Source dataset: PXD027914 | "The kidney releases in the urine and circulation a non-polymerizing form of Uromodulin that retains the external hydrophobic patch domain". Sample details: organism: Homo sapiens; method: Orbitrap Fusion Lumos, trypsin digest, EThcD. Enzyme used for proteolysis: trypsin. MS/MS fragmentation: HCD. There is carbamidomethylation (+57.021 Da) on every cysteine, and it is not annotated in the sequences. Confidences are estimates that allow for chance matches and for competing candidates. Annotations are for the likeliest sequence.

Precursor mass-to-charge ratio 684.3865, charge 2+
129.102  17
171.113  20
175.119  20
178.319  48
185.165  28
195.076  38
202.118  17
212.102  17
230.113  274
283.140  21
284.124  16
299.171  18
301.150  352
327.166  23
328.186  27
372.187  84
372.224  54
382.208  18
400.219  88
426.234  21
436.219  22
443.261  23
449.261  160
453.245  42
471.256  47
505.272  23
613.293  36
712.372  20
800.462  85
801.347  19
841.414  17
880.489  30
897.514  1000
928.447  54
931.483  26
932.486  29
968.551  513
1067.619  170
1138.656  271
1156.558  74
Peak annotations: 175.119 [y1]; 505.272 [y5]; 800.462 [y8]; 897.514 [y9]; 449.261 [y9 2+]; 968.551 [y10]; 1067.619 [y11]; 1138.656 [y12]; 230.113 [b2]; 301.150 [b3]; 400.219 [b4]; 471.256 [b5]; 880.489 [y9-NH3]; 212.102 [b2-H2O]; 283.140 [b3-H2O]; 284.124 [b3-NH3]; 382.208 [b4-H2O]; 453.245 [b5-H2O]; 202.118 [a2]; 372.224 [a4]; 443.261 [a5]; 171.113 [int AV]; 299.171 [int QAV]
Likeliest peptide: TQAVAPPVVSGSVR, probability 99%
Modified residues: none
Molecular formula: C59H102N18O19
Mass error: +1.2 ppm
Matched intensity: 85%
Neutral mass: 1366.758 Da
Residues whose order the peaks leave open: T1-Q2, P7-V9, S10-V13